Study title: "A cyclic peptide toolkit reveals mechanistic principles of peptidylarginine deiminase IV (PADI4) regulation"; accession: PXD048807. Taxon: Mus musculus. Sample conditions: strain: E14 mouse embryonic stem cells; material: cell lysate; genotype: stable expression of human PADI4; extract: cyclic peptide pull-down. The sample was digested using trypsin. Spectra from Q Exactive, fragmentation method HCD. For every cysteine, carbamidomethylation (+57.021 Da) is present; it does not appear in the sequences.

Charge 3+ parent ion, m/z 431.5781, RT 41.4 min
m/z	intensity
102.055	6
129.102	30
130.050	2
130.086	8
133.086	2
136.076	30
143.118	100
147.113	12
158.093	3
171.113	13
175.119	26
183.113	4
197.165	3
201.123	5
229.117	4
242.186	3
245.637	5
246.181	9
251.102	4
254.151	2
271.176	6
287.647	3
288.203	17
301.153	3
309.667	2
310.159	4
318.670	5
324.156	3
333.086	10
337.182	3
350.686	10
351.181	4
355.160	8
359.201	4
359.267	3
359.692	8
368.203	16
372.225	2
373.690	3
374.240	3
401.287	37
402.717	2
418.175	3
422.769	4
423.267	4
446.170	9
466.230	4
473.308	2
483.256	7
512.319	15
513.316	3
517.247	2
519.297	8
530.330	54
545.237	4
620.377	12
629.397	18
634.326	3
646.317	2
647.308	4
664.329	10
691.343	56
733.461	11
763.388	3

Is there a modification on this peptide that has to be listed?
None.

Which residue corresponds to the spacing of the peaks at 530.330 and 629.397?
Difference 99.067, in line with valine (V) (residue mass 99.068).

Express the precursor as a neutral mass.
1291.712 Da, calculated as (m/z − 1.00728) × 3.

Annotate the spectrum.
175.12 (y1), 288.20 (y2), 401.29 (y3), 530.33 (y4), 629.40 (y5), 129.10 (b2²⁺), 372.23 (b3), 664.33 (b5), 158.09 (y1-NH3), 271.18 (y2-NH3), 512.32 (y4-H2O), 646.32 (b5-H2O), 647.31 (b5-NH3), 324.16 (b5-NH3²⁺), 373.69 (b6-NH3²⁺), 102.06 (E immonium), 136.08 (Y immonium)

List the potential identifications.
KKDYEVELLR
Certainty: firm, 99%

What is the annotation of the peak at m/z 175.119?
The identity of the m/z 175.119 peak is y1: the last residue (R), charge 1+.

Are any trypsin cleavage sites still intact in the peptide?
The chain stayed uncut after K1 and K2, which makes 2.

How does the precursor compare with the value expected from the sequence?
Calculation gives m/z 431.5785, hence an error of -0.9 ppm.

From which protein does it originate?
Nucleolar transcription factor 1 (Ubtf, P25976), residues 351 to 360.